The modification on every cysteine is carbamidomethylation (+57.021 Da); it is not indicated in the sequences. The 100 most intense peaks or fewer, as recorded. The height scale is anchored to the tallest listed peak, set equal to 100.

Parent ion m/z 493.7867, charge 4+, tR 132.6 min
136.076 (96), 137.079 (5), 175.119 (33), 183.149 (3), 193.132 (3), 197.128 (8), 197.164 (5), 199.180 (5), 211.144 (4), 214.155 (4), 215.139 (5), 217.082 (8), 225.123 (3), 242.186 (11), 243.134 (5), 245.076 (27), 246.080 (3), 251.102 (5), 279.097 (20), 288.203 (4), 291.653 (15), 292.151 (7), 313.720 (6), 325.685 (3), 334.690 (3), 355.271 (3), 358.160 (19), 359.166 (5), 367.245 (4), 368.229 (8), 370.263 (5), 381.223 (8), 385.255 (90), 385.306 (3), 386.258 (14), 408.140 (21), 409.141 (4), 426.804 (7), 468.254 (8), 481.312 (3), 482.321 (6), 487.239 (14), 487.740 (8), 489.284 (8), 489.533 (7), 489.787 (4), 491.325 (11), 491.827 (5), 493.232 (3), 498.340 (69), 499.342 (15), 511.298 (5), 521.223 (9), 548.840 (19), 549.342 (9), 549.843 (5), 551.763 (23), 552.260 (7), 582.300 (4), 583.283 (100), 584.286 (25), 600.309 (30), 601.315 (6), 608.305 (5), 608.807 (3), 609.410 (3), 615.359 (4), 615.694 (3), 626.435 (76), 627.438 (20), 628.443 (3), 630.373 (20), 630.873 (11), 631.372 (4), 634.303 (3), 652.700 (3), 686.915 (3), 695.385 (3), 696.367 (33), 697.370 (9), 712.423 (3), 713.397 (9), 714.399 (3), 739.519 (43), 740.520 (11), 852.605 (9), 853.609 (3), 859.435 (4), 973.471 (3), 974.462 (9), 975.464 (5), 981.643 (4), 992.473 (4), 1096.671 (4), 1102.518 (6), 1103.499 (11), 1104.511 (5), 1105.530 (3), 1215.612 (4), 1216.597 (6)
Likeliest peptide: QLRSDIYDELLKLPLR
Confidence: 99%
Modifications: none
Chemical formula: C89H150N24O26
Calculated mass: 1971.1153 Da
Intensity explained: 95%
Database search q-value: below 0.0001
Protein: Uncharacterized protein (LtaPh_0805500, A0A640KEM1)
Protein positions: 98-113
Species: Leishmania tarentolae
Residues whose order the peaks leave open: L2-D5
Fragment ions: 136.08 -> immonium Y; 137.08 -> immonium Y isotope; 175.12 -> y1; 183.15 -> int(LP-CO); 193.13 -> y3++; 211.14 -> int(LP); 214.16 -> a2; 215.14 -> int(EL-CO); 217.08 -> int(DE-CO); 225.12 -> b2-NH3; 242.19 -> int(LK); 243.13 -> int(EL); 245.08 -> int(DE); 246.08 -> int(DE) isotope; 251.10 -> int(YD-CO); 279.10 -> int(YD); 288.20 -> y2; 291.65 -> b5-H2O++; 313.72 -> y5++; 355.27 -> int(LLK); 358.16 -> int(DEL); 359.17 -> int(RSD); 367.25 -> y3-H2O; 368.23 -> y3-NH3; 370.26 -> y6++; 381.22 -> b3-NH3; 385.26 -> y3; 386.26 -> y3 isotope; 408.14 -> int(YDE); 409.14 -> int(YDE) isotope; 426.80 -> y7++; 468.25 -> b4-NH3; 481.31 -> y4-NH3; 482.32 -> y8-H2O++; 487.24 -> b8-H2O++; 487.74 -> b8-H2O++ isotope; 489.28 -> parent-H2O++++; 489.53 -> parent-NH3++++; 489.79 -> parent-NH3++++ isotope; 491.33 -> y8++; 491.83 -> y8++ isotope; 498.34 -> y4; 499.34 -> y4 isotope; 521.22 -> int(IYDE); 548.84 -> y9++; 549.34 -> y9++ isotope; 549.84 -> y9++ 2nd isotope; 551.76 -> b9-H2O++; 552.26 -> b9-H2O++ isotope; 582.30 -> b5-H2O; 583.28 -> b5-NH3; 584.29 -> b5-NH3 isotope; 600.31 -> b5; 601.32 -> b5 isotope; 608.31 -> b10-H2O++; 608.81 -> b10-H2O++ isotope; 609.41 -> y5-NH3; 615.36 -> y15+++; 615.69 -> y15+++ isotope; 626.44 -> y5; 627.44 -> y5 isotope; 628.44 -> y5 2nd isotope; 630.37 -> y10++; 630.87 -> y10++ isotope; 631.37 -> y10++ 2nd isotope; 686.92 -> y11++; 695.39 -> b6-H2O; 696.37 -> b6-NH3; 697.37 -> b6-NH3 isotope; 713.40 -> b6; 714.40 -> b6 isotope; 739.52 -> y6; 740.52 -> y6 isotope; 852.61 -> y7; 853.61 -> y7 isotope; 859.44 -> b7-NH3; 973.47 -> b8-H2O; 974.46 -> b8-NH3; 975.46 -> b8-NH3 isotope; 981.64 -> y8; 1096.67 -> y9; 1102.52 -> b9-H2O; 1103.50 -> b9-NH3; 1104.51 -> b9-NH3 isotope; 1215.61 -> b10-H2O; 1216.60 -> b10-NH3

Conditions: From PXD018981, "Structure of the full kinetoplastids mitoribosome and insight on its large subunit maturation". Organisms in this study: Leishmania tarentolae and Trypanosoma cruzi cruzi. Proteins were digested with trypsin. Run on Q Exactive, fragmented with HCD.